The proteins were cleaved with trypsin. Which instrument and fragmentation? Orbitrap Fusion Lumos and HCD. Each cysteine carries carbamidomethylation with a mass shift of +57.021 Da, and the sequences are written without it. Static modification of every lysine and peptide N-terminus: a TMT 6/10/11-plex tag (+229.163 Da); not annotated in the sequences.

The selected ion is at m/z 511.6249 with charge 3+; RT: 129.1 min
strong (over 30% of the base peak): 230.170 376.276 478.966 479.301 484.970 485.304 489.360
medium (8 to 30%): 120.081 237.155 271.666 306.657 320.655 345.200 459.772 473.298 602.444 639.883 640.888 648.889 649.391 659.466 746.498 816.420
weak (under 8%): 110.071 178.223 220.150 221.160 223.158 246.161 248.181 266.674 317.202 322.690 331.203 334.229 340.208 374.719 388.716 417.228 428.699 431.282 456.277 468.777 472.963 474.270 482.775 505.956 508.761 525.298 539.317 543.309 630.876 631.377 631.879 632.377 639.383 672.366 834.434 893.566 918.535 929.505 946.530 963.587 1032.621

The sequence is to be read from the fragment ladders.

Precursor neutral mass is 1531.853 Da (m/z 511.6249, charge state 3+).

y ions read from the C-terminal end; the starting point is water plus a proton (19.018):
y1 376.276: +357.258 = K(+229.16)
y2 489.360: +113.084 = L/I
y3 602.444: +113.084 = L/I
y4 659.466: +57.022 = G
y5 746.498: +87.032 = S
y6 893.566: +147.068 = F
Step from the final y ion to the whole peptide (MH+): 639.29 = a stretch of undetermined residues

Here is the b series, read from the N-terminus and starting from a proton (1.007):
b1 317.202: +316.195 = S with the terminal +229.16
b2 473.298: +156.096 = R

From b 473.298, y 893.566 and the neutral mass: 167.00 = S(+79.97)

The matched peptide reads SRS(+79.97)FSGLIK and has a calculated mass of 1531.853 Da. Telling L from I takes more than these masses.

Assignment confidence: 0.99
Peak labels:
  120.081 immonium F
  230.170 cleaved tag
  237.155 b2²⁺
  271.666 b3-H3PO4²⁺
  317.202 b1
  320.655 b3²⁺
  345.200 b4-H3PO4²⁺
  376.276 y1
  388.716 b5-H3PO4²⁺
  417.228 b6-H3PO4²⁺
  428.699 b5-H2O²⁺
  456.277 b2-NH3
  473.298 b2
  478.966 p-H3PO4³⁺
  489.360 y2
  602.444 y3
  659.466 y4
  746.498 y5
  893.566 y6
  946.530 b7-H3PO4